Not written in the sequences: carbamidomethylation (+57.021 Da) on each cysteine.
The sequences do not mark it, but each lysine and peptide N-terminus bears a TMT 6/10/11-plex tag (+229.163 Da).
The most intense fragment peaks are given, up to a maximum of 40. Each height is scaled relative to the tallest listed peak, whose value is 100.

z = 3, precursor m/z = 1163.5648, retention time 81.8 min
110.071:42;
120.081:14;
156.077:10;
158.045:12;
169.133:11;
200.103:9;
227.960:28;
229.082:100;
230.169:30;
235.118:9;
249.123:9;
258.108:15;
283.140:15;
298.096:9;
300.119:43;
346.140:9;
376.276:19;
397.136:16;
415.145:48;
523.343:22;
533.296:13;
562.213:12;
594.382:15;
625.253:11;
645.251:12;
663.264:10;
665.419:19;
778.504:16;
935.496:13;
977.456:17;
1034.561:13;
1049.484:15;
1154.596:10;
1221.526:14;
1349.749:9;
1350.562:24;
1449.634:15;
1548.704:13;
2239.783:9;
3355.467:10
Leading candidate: MATSGANDEDEVVIAAFKTFDNDGLIDGD
Confidence: probable
Modifications: only the fixed ones
Elemental formula: C144[13C]8H236N34[15N]2O55S
Error: +0.5 ppm
Backbone bonds with an ion: 7 of 28
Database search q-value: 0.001
Observed mass: 3487.673 Da
Cleavage: one end was not made by the enzyme
Fragment matches:
* 120.081 = F immonium
* 230.169 = whole tag
* 533.296 = b3
* 977.456 = b8
* 1154.596 = b18++
* 1221.526 = b10
* 1350.562 = b11
* 1449.634 = b12
* 1548.704 = b13

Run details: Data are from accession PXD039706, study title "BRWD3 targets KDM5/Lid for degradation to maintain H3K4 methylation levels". Organism of origin: Drosophila melanogaster. Experimental condition: material: embryos; time: 18-24 h after egg laying; extract: anti-HA immunoprecipitation; mixed conditions: BRWD3-HA IP and Oregon-R control IP, 3 replicates each. Protein cleavage by trypsin. Instrument: Orbitrap Fusion (fragmentation by HCD).